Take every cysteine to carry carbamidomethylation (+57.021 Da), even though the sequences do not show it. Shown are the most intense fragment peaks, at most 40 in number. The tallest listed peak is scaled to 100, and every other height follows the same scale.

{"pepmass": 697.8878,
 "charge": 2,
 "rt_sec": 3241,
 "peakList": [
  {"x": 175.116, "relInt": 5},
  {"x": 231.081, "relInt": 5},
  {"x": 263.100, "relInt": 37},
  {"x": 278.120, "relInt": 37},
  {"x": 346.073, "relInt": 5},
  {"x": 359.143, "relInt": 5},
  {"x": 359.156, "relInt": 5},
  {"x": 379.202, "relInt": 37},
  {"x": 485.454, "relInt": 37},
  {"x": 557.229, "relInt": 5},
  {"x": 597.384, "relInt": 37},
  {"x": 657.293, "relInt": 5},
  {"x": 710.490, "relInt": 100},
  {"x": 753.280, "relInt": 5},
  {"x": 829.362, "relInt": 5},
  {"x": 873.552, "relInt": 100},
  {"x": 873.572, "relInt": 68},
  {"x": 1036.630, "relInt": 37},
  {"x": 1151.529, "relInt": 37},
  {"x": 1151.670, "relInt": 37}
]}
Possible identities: {"SGVDYYILPVIR": "secure"}
Explained intensity: 53%
Cleavages seen: 6 of 11
Residues the ladder does not order: S1-V3, L8-I11
Assigned peaks: 175.12 y1 | 597.38 y5 | 710.49 y6 | 873.55 y7 | 1036.63 y8 | 1151.67 y9 | 359.16 b4

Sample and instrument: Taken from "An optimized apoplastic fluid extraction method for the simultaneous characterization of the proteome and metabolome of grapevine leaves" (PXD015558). The sample comes from Vitis vinifera. Recorded for this sample: material: leaf apoplastic fluid; extract: apoplastic proteins, methanol/ammonium acetate precipitated, in-gel trypsin digest. The protease used was trypsin. Data were collected on TripleTOF 6600.